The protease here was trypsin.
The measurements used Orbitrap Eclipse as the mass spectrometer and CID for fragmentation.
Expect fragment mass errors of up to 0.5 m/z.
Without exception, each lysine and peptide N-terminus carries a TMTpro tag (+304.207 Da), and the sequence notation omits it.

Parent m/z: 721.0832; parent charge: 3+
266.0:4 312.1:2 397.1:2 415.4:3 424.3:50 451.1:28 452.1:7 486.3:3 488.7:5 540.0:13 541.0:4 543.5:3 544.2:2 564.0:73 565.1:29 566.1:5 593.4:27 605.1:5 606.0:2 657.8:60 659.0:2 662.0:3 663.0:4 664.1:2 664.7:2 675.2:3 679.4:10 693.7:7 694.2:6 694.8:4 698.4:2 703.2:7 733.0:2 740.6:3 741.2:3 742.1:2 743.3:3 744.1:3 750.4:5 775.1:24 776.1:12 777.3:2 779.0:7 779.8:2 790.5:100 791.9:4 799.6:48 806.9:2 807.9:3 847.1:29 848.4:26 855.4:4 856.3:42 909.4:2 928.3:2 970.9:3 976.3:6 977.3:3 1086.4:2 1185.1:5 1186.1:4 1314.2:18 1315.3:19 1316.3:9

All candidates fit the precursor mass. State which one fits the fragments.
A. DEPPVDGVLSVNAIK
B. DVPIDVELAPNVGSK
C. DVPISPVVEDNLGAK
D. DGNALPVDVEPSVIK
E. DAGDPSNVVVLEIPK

D
Matched b and y ions per candidate: 6 for A, 6 for B, 2 for C, 14 for D and 9 for E.

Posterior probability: 0.99
Peak identities: 424.3 y5^2, 451.1 y1, 452.1 y1 isotope, 543.5 b8^2, 564.0 y2, 565.1 y2 isotope, 593.4 b9^2, 657.8 b10^2, 662.0 b4, 663.0 y3, 664.1 y3 isotope, 693.7 y10^2, 775.1 b5, 776.1 b5 isotope, 790.5 b13-H2O^2, 799.6 b13^2, 847.1 y5, 856.3 b14^2, 976.3 y6, 977.3 y6 isotope, 1086.4 b8, 1314.2 b10